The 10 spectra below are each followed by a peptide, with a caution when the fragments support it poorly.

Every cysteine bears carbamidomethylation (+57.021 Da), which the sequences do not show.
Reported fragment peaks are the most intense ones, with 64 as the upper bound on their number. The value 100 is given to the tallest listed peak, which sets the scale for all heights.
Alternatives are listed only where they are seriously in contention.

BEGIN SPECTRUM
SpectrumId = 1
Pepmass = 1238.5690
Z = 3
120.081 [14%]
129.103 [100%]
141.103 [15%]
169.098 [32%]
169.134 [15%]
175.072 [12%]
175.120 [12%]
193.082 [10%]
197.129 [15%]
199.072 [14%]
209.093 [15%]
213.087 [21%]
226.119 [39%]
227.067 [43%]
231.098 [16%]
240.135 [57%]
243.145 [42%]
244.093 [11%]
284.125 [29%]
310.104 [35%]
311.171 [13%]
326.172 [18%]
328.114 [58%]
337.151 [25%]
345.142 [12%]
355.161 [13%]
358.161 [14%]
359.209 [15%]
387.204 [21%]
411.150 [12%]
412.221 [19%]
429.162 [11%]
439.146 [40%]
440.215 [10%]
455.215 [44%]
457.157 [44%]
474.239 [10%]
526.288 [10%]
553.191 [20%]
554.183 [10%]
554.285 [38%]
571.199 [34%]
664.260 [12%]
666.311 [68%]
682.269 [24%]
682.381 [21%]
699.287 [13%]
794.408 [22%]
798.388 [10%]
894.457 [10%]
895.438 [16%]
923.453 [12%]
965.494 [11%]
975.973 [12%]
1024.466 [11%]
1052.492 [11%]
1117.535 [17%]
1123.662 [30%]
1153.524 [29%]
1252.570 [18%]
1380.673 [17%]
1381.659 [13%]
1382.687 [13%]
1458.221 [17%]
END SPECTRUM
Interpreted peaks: none
ID: none found

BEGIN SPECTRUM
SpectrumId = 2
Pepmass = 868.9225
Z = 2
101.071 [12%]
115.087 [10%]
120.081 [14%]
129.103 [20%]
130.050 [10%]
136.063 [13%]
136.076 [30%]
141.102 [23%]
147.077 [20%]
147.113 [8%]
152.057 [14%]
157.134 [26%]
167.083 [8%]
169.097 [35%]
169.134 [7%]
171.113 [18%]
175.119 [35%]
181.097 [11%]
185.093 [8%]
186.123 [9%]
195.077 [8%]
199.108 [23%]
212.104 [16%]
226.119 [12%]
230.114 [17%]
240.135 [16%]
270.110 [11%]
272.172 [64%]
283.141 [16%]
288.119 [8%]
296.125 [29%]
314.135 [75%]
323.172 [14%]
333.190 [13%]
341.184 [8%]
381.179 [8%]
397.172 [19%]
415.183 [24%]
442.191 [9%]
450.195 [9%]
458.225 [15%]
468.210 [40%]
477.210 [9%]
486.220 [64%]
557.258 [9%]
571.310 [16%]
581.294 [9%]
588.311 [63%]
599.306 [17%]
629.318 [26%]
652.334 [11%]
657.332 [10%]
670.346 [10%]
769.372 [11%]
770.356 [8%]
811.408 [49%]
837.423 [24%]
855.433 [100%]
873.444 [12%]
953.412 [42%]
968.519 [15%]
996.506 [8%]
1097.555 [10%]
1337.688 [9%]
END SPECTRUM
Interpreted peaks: none
ID: none found

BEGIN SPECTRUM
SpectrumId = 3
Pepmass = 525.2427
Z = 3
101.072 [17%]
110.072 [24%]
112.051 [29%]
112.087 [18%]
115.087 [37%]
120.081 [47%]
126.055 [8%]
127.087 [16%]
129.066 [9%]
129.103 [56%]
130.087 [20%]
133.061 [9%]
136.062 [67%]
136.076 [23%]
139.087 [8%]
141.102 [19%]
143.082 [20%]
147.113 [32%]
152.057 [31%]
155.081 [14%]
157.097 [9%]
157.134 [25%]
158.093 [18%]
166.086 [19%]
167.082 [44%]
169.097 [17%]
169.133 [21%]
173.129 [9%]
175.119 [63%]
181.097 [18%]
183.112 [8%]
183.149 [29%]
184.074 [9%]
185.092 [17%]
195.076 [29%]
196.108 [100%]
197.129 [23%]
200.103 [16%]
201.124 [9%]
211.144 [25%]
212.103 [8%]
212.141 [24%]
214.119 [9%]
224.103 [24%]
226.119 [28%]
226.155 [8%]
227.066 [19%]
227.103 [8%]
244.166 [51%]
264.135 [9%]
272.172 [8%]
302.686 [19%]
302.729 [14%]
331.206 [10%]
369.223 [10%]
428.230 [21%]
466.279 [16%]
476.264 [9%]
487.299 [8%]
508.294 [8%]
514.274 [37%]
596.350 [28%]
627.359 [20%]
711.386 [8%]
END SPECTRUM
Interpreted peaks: none
ID: unknown

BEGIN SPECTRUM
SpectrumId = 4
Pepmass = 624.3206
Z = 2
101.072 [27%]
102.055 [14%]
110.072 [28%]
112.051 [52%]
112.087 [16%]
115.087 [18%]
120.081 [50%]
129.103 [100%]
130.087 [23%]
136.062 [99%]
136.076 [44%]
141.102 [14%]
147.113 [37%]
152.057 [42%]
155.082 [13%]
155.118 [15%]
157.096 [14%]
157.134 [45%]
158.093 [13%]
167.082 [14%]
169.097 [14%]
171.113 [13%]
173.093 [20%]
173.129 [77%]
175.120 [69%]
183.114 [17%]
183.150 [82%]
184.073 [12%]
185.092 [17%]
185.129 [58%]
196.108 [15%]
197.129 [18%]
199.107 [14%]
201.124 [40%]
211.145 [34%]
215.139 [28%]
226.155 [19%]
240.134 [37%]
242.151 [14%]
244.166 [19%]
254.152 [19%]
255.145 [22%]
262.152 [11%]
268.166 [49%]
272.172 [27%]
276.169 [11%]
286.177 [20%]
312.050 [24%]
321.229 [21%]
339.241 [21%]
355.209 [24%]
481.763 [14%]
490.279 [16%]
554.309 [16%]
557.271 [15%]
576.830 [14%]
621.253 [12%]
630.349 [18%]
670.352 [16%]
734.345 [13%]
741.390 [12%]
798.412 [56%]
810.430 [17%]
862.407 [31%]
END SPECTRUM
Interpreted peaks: none
ID: none found

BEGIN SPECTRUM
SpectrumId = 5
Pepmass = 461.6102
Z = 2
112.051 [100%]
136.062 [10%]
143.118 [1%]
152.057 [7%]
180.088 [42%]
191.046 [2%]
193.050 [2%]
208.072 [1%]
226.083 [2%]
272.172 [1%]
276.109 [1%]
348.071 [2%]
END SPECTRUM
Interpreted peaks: none
ID: unassigned

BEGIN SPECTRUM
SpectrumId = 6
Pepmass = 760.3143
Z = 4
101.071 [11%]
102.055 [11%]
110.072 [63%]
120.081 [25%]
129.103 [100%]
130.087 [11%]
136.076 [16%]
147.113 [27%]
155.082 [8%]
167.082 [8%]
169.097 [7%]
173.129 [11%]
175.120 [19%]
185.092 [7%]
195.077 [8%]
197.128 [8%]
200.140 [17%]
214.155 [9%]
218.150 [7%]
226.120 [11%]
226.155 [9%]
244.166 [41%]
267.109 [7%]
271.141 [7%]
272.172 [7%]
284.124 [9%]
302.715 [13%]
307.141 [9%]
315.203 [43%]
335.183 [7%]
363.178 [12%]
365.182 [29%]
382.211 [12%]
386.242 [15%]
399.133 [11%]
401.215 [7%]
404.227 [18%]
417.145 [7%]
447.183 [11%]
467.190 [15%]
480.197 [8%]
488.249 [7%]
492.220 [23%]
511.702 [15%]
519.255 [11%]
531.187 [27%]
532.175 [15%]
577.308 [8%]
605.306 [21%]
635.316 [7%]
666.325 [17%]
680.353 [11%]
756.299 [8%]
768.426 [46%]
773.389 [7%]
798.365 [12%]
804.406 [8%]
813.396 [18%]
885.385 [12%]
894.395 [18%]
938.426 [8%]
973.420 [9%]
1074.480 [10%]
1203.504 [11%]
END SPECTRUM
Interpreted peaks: 147.113 y(1) +K, 244.166 y(2) +P, 804.406 y(8), 129.103 y(1)-H2O, 130.087 y(1)-NH3, 226.155 y(2)-H2O, 894.395 y(17)-H3PO4++, 417.145 b(4)-NH3, 531.187 b(5)-H2O, 532.175 b(5)-NH3, 756.299 b(8)-H2O, 447.183 b(9)-H2O++, 511.702 b(10)-H2O++, 101.071 a(1), 226.120 int(PGA), 363.178 int(PGAH), 492.220 int(PGAHE), 605.306 int(PGAHEL), 102.055 immonium E, 110.072 immonium H, 136.076 immonium Y
ID: QGTM(+15.99)DPGAHELPGS(+79.97)DTEDHYSDAISSPK
P(correct): 0.20
Runners-up: QGTM(+15.99)DPGAHELPGSDT(+79.97)EDHYSDAISSPK (0.10); QGT(+79.97)M(+15.99)DPGAHELPGSDTEDHYSDAISSPK (0.10); QGTM(+15.99)DPGAHELPGSDTEDHY(+79.97)SDAISSPK (0.10)
Too few site-determining ions to place the modification firmly.

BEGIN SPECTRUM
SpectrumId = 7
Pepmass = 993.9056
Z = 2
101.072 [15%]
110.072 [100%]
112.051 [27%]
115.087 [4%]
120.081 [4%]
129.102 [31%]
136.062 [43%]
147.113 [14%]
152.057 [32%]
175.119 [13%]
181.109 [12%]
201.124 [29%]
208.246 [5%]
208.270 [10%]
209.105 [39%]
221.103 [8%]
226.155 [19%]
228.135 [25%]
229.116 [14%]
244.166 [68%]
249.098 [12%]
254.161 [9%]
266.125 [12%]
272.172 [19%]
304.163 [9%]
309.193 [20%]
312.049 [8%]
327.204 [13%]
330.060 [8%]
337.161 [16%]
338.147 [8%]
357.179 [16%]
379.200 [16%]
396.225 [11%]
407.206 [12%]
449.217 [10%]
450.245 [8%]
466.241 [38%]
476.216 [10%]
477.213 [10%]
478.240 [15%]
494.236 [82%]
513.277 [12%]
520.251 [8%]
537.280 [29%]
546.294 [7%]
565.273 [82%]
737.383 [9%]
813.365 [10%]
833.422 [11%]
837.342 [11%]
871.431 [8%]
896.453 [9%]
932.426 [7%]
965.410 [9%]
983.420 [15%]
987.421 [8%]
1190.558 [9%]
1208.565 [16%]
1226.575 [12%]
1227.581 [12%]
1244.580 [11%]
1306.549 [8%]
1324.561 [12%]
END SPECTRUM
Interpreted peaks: 147.113 y(1) +K, 244.166 y(2) +P, 987.421 y(9), 229.116 b(2) +DI, 357.179 b(3) +Q, 494.236 b(4) +H, 565.273 b(5) +A, 129.102 y(1)-H2O, 226.155 y(2)-H2O, 327.204 y(3)-H3PO4, 1324.561 y(13)-H3PO4, 477.213 b(4)-NH3, 201.124 a(2), 466.241 a(4), 537.280 a(5), 337.161 int(QHA), 450.245 int(IQHA), 476.216 int(PSSGF), 101.072 immonium Q, 110.072 immonium H, 120.081 immonium F
ID: DIQHAPGS(+79.97)NPSSGFST(+79.97)PK
P(correct): 0.65
Runners-up: DIQHAPGSNPS(+79.97)SGFST(+79.97)PK (0.05); DIQHAPGS(+79.97)NPSSGFS(+79.97)TPK (0.05)
Too few site-determining ions to place the modification firmly.

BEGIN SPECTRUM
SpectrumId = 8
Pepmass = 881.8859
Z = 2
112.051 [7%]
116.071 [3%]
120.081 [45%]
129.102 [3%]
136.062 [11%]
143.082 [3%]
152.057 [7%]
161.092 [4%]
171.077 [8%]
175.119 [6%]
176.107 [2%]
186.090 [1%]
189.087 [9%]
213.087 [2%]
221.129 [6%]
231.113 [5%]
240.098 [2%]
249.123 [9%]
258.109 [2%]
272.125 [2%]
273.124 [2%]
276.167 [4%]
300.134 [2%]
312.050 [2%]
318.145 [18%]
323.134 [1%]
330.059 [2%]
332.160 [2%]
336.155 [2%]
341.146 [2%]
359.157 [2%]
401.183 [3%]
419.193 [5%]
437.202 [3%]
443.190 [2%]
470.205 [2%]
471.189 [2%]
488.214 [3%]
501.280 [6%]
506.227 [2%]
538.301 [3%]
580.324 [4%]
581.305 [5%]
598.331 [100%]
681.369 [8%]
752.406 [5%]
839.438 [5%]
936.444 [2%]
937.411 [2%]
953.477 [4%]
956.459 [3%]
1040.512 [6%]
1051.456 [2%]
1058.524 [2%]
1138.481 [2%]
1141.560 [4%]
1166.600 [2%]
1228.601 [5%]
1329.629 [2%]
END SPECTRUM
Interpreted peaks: 175.119 y(1) +R, 276.167 y(2) +T, 501.280 y(4) +PQ, 598.331 y(5) +P, 937.411 y(8) +SAT(+79.97), 1051.456 y(9) +N, 1138.481 y(10) +S, 189.087 b(2) +ST, 336.155 b(3) +F, 437.202 b(4) +T, 580.324 y(5)-H2O, 581.305 y(5)-NH3, 681.369 y(6)-H3PO4, 752.406 y(7)-H3PO4, 839.438 y(8)-H3PO4, 953.477 y(9)-H3PO4, 1040.512 y(10)-H3PO4, 1141.560 y(11)-H3PO4, 1228.601 y(12)-H3PO4, 1329.629 y(13)-H3PO4, 171.077 b(2)-H2O, 318.145 b(3)-H2O, 419.193 b(4)-H2O, 506.227 b(5)-H2O, 161.092 a(2), 221.129 int(TF-CO), 231.113 int(TF-H2O), 249.123 int(TF), 120.081 immonium F
ID: STFTSTSNSAT(+79.97)PPQTR
P(correct): 0.95

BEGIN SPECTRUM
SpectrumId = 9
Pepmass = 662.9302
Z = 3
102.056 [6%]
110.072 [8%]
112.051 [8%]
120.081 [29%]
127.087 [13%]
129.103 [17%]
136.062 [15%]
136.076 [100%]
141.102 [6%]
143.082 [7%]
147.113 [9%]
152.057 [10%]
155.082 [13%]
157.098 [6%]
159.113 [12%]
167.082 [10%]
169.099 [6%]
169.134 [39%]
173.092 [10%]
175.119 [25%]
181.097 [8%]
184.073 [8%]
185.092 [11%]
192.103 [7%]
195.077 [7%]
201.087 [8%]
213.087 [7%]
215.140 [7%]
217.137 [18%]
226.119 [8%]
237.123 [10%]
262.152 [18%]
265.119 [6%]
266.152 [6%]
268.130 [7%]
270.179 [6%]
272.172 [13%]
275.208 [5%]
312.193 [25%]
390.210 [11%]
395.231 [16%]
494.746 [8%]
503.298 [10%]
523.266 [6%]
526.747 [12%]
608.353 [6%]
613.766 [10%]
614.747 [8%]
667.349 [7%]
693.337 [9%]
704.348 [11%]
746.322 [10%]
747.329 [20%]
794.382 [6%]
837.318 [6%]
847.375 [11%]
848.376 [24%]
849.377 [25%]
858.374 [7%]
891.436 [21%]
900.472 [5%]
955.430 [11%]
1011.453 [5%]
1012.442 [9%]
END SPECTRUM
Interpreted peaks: 175.119 y(1) +R, 262.152 y(2) +S, 523.266 y(4) +FN, 858.374 y(7) +TSM(+15.99), 955.430 y(8) +P, 526.747 y(9)++ +P, 693.337 y(6)-CH4SO, 794.382 y(7)-CH4SO, 891.436 y(8)-CH4SO, 494.746 y(9)-CH4SO++, 837.318 b(9)-H3PO4, 120.081 immonium F
ID: SGSQGM(+15.99)S(+79.97)FGPPTSM(+15.99)FNSR
P(correct): 0.40
Runners-up: SGS(+79.97)QGM(+15.99)SFGPPTSM(+15.99)FNSR (0.25); S(+79.97)GSQGM(+15.99)SFGPPTSM(+15.99)FNSR (0.25)
Too few site-determining ions to place the modification firmly.

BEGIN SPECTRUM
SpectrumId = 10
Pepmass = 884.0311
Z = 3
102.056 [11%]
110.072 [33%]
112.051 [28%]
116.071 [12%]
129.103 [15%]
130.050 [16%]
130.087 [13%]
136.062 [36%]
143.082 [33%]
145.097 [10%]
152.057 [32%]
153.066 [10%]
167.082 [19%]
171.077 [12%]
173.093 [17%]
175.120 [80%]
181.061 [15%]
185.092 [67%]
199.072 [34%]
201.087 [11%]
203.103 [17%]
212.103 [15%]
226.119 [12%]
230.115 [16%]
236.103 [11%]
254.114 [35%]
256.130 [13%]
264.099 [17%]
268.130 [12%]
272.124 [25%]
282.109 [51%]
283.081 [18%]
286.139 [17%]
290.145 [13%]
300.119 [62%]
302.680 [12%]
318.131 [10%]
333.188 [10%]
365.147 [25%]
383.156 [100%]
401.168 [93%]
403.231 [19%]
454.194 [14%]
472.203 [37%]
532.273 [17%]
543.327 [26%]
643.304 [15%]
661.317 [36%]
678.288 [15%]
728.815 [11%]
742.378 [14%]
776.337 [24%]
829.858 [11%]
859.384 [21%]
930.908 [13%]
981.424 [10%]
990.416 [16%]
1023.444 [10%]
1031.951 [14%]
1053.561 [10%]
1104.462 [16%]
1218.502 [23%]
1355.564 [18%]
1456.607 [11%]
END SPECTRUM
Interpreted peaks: 175.120 y(1) +R, 290.145 y(2) +D, 403.231 y(3) +L, 532.273 y(4) +E, 661.317 y(5) +E, 776.337 y(6) +D, 130.050 b(1) +(+42.01)-S, 318.131 b(3) +ST, 643.304 y(5)-H2O, 859.384 y(7)-H3PO4, 990.416 y(8)-H3PO4, 1104.462 y(9)-H3PO4, 1218.502 y(10)-H3PO4, 1355.564 y(11)-H3PO4, 678.288 y(11)-H3PO4++, 1456.607 y(12)-H3PO4, 728.815 y(12)-H3PO4++, 829.858 y(14)-H3PO4++, 930.908 y(16)-H3PO4++, 981.424 y(17)-H3PO4++, 1031.951 y(18)-H3PO4++, 199.072 b(2)-H2O, 300.119 b(3)-H2O, 401.168 b(4)-H2O, 472.203 b(5)-H2O, 102.056 a(1), 145.097 int(TA-CO), 173.093 int(TA), 185.092 int(TT-H2O), 203.103 int(TT), 110.072 immonium H
ID: (+42.01)-SSTTATTTTTTTHNNMT(+79.97)DEELDR
P(correct): 0.99

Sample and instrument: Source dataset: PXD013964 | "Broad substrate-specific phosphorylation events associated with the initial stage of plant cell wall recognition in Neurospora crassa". The material is from Neurospora crassa. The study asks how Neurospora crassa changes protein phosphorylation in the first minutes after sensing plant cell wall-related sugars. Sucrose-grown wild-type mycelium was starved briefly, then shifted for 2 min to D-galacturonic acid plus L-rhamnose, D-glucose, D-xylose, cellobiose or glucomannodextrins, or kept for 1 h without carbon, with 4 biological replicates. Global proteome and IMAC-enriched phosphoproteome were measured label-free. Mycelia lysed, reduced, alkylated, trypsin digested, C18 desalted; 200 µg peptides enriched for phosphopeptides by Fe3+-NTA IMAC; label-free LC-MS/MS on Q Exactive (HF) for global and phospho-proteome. The proteins had been digested by trypsin.